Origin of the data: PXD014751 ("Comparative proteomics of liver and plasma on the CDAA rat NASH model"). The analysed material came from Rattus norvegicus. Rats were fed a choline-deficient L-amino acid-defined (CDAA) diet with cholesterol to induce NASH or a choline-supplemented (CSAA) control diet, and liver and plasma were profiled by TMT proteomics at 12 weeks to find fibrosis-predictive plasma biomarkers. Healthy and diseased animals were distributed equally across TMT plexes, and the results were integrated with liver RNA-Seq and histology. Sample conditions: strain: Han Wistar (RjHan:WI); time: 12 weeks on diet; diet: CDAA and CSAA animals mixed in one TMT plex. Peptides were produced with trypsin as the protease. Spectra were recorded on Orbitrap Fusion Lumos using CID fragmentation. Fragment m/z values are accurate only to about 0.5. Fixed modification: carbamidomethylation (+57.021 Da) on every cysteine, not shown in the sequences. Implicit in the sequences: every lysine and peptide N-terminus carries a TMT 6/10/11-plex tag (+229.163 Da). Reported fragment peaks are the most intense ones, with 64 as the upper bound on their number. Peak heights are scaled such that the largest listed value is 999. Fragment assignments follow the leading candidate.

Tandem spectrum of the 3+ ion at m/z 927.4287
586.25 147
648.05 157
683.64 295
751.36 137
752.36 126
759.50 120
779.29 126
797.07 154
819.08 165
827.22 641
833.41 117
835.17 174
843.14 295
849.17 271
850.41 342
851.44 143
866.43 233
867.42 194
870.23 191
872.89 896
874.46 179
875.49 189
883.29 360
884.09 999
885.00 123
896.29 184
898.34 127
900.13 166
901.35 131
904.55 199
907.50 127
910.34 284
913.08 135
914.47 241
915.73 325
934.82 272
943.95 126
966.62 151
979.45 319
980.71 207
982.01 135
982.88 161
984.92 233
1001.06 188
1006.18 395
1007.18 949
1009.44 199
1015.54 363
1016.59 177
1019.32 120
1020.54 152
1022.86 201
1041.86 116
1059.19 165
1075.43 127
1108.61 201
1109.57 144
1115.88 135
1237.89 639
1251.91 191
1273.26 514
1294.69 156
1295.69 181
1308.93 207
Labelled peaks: 827.22 b13²⁺, 1015.54 y9, 883.29 b14²⁺, 979.45 b6, 914.47 y8, 866.43 b5, 1108.61 b7, 1016.59 y9 M+1, 1059.19 b17²⁺, 1294.69 b9, 1109.57 b7 M+1, 751.36 y7
Peptide call: TSWDFIEGEADDGITYSENIAAF
Reliability: probable, 90%
Mods: only the fixed ones; Monoisotopic mass: 2779.2704 Da; Error: -2.2 ppm; Matched intensity: 20%; Backbone bonds with an ion: 9 of 22; Order not fixed by the main ion series: T1-F5, G8-E9, A10-G13, E18-F23